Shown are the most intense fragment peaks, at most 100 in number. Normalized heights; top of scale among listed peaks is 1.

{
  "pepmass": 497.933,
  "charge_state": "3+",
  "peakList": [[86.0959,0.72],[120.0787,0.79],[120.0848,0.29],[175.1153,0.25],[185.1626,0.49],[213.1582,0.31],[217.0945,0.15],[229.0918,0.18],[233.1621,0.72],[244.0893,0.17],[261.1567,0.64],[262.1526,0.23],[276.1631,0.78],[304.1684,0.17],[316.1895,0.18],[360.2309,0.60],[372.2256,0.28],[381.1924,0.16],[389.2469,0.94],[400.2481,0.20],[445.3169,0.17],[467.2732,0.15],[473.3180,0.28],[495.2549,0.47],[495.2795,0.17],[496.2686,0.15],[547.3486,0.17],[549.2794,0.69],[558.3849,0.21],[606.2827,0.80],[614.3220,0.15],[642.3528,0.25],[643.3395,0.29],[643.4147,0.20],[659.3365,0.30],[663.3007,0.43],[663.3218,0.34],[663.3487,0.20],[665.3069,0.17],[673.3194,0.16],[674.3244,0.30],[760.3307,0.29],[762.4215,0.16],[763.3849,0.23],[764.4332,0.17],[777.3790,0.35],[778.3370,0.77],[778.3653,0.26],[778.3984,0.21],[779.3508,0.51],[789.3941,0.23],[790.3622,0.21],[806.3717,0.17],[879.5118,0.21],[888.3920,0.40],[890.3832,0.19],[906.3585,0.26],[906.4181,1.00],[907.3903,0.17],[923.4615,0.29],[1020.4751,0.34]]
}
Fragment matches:
86.0959 → L/I immonium
120.0787 → F immonium
185.1626 → a2
213.1582 → b2
233.1621 → int LF-CO
261.1567 → int LF
276.1631 → y2
360.2309 → b3
372.2256 → y3-NH3
389.2469 → y3
445.3169 → a4
473.3180 → b4
549.2794 → y4
643.4147 → b6
663.3218 → y6
760.3307 → y7-H2O
778.3653 → y7
888.3920 → y9-H2O
906.4181 → y9
Proposed peptides:
#1 VLFLLGADGGC(cam)ITR [near certain, 99%]
Chemical formula: C66H110N18O19S | Calculated monoisotopic mass: 1490.7915 Da | Explained intensity: 48% | Protein match: NADH-ubiquinone oxidoreductase 75 kDa subunit, mitochondrial (NDUFS1, P28331) | Position in protein: 544-557 | Measured neutral mass: 1490.777 Da | Order not shown by the fragments: V1-L2, T13-R14

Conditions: The sample comes from Homo sapiens. Conditions of this sample: strain: 201B7 induced pluripotent stem cell line (passage 32); material: cell lysate tryptic digest. Digestion was done with trypsin. The mass spectrometer used for acquisition was TripleTOF 5600.